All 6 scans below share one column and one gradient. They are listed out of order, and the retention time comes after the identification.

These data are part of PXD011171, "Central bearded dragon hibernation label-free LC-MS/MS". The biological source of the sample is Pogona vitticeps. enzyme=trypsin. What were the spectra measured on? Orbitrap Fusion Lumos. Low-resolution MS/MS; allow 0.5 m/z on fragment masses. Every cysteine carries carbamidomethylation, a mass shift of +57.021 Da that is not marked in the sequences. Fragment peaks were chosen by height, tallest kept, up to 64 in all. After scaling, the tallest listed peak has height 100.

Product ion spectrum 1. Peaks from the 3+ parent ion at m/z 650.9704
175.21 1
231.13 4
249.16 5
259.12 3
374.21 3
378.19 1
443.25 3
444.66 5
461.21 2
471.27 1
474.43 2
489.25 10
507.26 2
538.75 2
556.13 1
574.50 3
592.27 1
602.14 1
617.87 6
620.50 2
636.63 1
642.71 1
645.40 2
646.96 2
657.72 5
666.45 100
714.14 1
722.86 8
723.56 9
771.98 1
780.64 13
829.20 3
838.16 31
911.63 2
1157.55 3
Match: EFDDLPSAEQREACKR
Conf.: 0.99
Peaks accounted for:
249.16  a2
259.12  b2-18
374.21  b3-18
444.66  y11(3+)
474.43  y7(2+)
489.25  b4-18
574.50  y9(2+)
617.87  y10(2+)
666.45  y11(2+)
722.86  y12(2+)
780.64  y13(2+)
838.16  y14(2+)
911.63  y15(2+)
Elution time: 40.8 minutes

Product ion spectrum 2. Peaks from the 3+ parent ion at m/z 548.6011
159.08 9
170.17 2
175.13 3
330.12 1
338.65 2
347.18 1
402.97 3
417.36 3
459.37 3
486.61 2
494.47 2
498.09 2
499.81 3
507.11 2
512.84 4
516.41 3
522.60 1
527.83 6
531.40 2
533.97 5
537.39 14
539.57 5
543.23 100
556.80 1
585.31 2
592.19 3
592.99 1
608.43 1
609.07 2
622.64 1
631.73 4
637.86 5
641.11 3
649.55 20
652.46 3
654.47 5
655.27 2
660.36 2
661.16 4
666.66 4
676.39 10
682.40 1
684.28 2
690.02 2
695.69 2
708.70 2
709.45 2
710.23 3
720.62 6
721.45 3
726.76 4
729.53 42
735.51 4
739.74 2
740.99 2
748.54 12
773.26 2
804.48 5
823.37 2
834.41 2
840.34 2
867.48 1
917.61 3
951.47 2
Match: WCNEHLKCVNKR
Conf.: 0.99
Peaks accounted for:
159.08  Imm-W
175.13  y1
402.97  y6(2+)
417.36  y3
459.37  y7(2+)
516.41  y4
527.83  y8(2+)
649.55  y10(2+)
676.39  y5
710.23  b5-17
729.53  y11(2+)
735.51  b11(2+)
804.48  y6
917.61  y7
Elution time: 33.5 minutes

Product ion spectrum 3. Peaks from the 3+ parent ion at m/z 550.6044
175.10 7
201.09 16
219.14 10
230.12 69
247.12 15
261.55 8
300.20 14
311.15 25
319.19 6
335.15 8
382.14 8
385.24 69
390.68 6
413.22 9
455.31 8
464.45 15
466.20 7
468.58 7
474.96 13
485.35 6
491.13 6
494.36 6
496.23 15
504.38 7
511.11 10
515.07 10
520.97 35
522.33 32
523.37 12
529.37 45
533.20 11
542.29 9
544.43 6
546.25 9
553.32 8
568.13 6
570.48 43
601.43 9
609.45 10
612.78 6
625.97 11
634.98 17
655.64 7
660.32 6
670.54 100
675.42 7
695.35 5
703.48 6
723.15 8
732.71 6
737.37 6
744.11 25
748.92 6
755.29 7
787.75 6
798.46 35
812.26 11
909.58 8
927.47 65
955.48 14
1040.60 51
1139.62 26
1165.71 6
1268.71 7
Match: YM(+15.99)AEVLEEFHPIR
Conf.: 0.99
Peaks accounted for:
175.10  y1
311.15  b2
335.15  y5(2+)
382.14  b3
385.24  y3
390.68  y6-18(2+)
455.31  y7-18(2+)
464.45  y7(2+)
491.13  b8(2+)
496.23  y12(3+)
504.38  y4-18
511.11  b4
520.97  y8(2+)
522.33  y4
523.37  y4+i
570.48  y9(2+)
625.97  y10-18(2+)
634.98  y10(2+)
670.54  y11(2+)
744.11  y12(2+)
798.46  y6
927.47  y7
1040.60  y8
1139.62  y9
1268.71  y10
Elution time: 56.0 minutes

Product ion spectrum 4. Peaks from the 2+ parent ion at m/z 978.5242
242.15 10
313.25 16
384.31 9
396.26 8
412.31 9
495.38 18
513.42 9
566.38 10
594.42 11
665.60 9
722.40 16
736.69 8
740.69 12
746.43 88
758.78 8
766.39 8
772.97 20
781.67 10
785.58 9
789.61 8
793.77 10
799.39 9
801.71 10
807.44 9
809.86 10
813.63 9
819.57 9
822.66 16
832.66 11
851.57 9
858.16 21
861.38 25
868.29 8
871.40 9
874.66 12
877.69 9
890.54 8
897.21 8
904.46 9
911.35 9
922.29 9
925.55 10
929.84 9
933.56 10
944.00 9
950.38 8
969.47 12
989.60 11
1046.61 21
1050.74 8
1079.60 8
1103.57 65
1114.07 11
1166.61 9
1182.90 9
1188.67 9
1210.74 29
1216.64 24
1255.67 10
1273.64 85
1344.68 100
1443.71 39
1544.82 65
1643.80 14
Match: AGIAVTVAGLGGKDPVQCSR
Conf.: 0.99
Peaks accounted for:
242.15  b3
313.25  b4
384.31  a5
412.31  b5
495.38  b6-18
513.42  b6
594.42  b7-18
722.40  b9-18 or y14(2+)
746.43  y6
772.97  y15(2+)
822.66  y16(2+)
858.16  y17(2+)
861.38  y7
969.47  parent-18(2+)
989.60  y8
1046.61  y9
1103.57  y10
1210.74  b14
1216.64  y11
1255.67  y12-18
1273.64  y12
1344.68  y13
1443.71  y14
1544.82  y15
1643.80  y16
Elution time: 51.3 minutes

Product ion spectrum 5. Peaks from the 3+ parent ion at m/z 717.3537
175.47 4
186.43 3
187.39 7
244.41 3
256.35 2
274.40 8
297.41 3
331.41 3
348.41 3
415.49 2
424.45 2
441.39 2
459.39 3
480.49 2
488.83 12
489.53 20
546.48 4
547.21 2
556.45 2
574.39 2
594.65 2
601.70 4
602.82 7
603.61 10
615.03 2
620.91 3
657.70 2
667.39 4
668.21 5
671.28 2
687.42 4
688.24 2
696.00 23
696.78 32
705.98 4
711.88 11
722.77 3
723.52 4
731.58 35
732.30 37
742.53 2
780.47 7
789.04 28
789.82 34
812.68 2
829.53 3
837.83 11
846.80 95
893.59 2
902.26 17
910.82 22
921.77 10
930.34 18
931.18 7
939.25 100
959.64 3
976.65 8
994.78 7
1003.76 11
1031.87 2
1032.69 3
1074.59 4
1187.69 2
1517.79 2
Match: SGEGQDDAGELDFSGLLKRR
Conf.: 0.99
Peaks accounted for:
415.49  y7(2+)
459.39  y3
488.83  y8(2+)
546.48  y9(2+)
602.82  y10(2+)
696.00  y12(2+) or b14-18(2+)
731.58  y13(2+)
732.30  a8
742.53  y6
789.04  y14(2+)
789.82  b16(2+)
829.53  y7
846.80  y15(2+) or b17(2+)
910.82  y16(2+) or b18(2+)
930.34  y17-18(2+) or y17-17(2+)
939.25  y17(2+)
959.64  y8-17
976.65  y8
1003.76  y18(2+)
1031.87  y19(2+)
1074.59  y9-17
1187.69  y10-17
Elution time: 56.7 minutes

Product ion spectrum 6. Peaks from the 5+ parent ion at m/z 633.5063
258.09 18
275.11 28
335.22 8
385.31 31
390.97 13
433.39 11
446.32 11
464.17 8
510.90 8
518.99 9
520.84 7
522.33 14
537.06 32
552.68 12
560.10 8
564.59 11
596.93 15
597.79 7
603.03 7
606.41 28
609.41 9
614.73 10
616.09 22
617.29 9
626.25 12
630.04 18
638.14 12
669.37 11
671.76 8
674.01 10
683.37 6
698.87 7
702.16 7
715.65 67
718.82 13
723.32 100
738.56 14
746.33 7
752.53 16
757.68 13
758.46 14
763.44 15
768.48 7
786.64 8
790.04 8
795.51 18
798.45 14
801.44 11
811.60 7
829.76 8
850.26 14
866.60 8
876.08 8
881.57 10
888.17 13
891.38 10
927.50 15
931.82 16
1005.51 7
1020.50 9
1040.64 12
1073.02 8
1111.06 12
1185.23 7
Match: HHPEDFQEPEKRYMAEVLEEFHPIR
Conf.: 0.99
Peaks accounted for:
275.11  b2
335.22  y5(2+)
385.31  y3
446.32  b7(2+)
520.84  y8(2+)
522.33  y4
630.04  parent-18(5+)
669.37  y5
683.37  y16(3+)
715.65  y17(3+)
763.44  b6
798.45  y6
801.44  y19(3+)
891.38  b7
927.50  y7
1020.50  b8
1040.64  y8
Elution time: 62.2 minutes